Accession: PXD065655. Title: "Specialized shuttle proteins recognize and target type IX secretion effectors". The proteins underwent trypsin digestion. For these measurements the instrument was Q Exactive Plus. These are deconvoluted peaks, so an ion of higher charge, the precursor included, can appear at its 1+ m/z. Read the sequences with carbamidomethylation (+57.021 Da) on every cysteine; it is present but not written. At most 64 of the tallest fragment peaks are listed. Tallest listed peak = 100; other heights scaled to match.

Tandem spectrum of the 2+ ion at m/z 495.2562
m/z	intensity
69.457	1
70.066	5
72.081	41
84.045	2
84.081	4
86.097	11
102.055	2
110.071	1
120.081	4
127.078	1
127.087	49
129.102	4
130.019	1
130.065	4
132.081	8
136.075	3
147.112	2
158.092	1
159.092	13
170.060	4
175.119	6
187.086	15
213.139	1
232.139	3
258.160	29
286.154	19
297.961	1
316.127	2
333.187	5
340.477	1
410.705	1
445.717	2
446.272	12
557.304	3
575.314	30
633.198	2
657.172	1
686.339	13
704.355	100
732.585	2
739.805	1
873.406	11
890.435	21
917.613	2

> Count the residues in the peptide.
Residue count: 8.

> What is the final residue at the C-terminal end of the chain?
R (arginine).

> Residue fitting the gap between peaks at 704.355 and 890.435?
Delta = 186.080; match: tryptophan (W) (residue mass 186.079).

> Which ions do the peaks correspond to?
{"V immonium": 72.08, "E-H2O immonium": 84.05, "L/I immonium": 86.10, "E immonium": 102.06, "y1-NH3": 158.09, "W immonium": 159.09, "y1": 175.12, "y2": 232.14, "a2": 258.16, "b2": 286.15, "internal WE": 316.13, "y3": 333.19, "y7++": 445.72, "y4": 446.27, "y5-H2O": 557.30, "y5": 575.31, "y6-H2O": 686.34, "y6": 704.36, "y7-NH3": 873.41, "y7": 890.44}

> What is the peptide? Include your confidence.
VWEELTGR (firm, 99%)

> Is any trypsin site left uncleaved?
Missed cleavages: none.

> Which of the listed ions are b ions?
b2.